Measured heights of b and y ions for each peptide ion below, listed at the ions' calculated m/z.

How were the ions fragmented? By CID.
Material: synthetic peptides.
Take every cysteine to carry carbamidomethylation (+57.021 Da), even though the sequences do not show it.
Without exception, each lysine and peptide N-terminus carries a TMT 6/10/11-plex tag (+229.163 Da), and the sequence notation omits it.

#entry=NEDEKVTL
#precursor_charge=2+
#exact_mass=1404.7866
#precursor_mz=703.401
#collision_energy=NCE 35
质荷比	相对强度	归属
344.213	90	b1+
345.242	20	y4++
473.256	180	b2+
537.795	420	b5++
587.329	929	b6++
588.283	999	b3+
637.853	519	b7++
717.325	160	b4+
818.518	749	y5+
933.545	200	y6+
1062.588	90	y7+
1074.583	10	b5+

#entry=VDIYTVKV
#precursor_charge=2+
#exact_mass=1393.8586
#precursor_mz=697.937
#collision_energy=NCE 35
质荷比	相对强度	归属
329.239	160	b1+
444.266	999	b2+
475.344	320	y2+
476.307	50	y6++
533.821	20	y7++
557.350	260	b3+
574.413	180	y3+
639.397	789	b7++
675.460	539	y4+
720.413	190	b4+
821.461	140	b5+
838.524	420	y5+
920.529	140	b6+
951.608	649	y6+
1066.635	340	y7+

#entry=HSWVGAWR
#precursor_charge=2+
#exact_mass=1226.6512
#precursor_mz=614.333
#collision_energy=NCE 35
质荷比	相对强度	归属
175.119	70	y1+
361.198	50	y2+
367.229	310	b1+
370.208	30	b4++
398.719	180	b5++
432.235	70	y3+
434.237	90	b6++
454.261	220	b2+
489.257	210	y4+
527.277	110	b7++
588.325	180	y5+
640.340	160	b3+
739.409	320	b4+
774.405	320	y6+
796.430	150	b5+
861.437	999	y7+
867.467	629	b6+
1053.547	260	b7+

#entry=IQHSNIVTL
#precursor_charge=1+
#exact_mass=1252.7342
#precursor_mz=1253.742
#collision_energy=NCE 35
质荷比	相对强度	归属
471.313	90	b2+
608.372	150	b3+
695.404	110	b4+
783.436	50	y7+
809.447	370	b5+
911.495	20	y8+
922.531	769	b6+
1021.599	999	b7+
1122.647	260	b8+

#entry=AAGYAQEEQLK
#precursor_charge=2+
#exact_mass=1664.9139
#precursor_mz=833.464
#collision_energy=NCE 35
质荷比	相对强度	归属
301.207	410	b1+
372.244	440	b2+
376.276	879	y1+
429.266	490	b3+
489.360	500	y2+
592.329	899	b4+
617.418	739	y3+
619.335	20	y8++
663.366	679	b5+
683.364	20	y10++
746.461	849	y4+
791.425	579	b6+
875.504	619	y5+
920.468	739	b7+
1003.562	490	y6+
1049.510	679	b8+
1074.599	999	y7+
1177.569	649	b9+
1237.663	290	y8+
1290.653	689	b10+
1294.684	729	y9+
1365.721	729	y10+

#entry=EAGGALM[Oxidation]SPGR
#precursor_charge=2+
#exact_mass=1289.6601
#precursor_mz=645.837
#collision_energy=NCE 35
质荷比	相对强度	归属
329.193	278	y3+
338.676	25	y6++
359.213	797	b1+
402.705	126	y8++
416.225	278	y4+
430.250	392	b2+
431.216	13	y9++
466.735	38	y10++
487.271	114	b3+
544.293	126	b4+
563.261	101	y5+
615.330	999	b5+
676.345	89	y6+
728.414	480	b6+
747.382	25	y7+
804.403	177	y8+
861.425	392	y9+
875.449	405	b7+
932.462	809	y10+
962.481	519	b8+
1116.556	139	b10+

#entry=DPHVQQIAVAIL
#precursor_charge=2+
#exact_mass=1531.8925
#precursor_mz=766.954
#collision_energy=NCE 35
质荷比	相对强度	归属
345.197	50	b1+
467.751	40	b6++
524.293	100	b7++
559.811	240	b8++
609.346	380	b9++
644.864	999	b10++
678.377	20	b4+
701.406	270	b11++
806.436	10	b5+
1047.578	20	b7+
1118.616	10	b8+
1188.710	30	y11+

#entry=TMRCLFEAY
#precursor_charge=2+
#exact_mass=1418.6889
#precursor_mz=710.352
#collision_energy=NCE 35
质荷比	相对强度	归属
253.118	30	y2+
331.218	30	b1+
389.699	70	b4++
446.241	60	b5++
462.258	30	b2+
519.775	220	b6++
529.229	230	y4+
584.296	849	b7++
618.359	40	b3+
619.815	999	b8++
891.474	40	b5+
958.445	20	y7+
1038.543	90	b6+
1089.486	40	y8+
1167.585	90	b7+
1238.622	40	b8+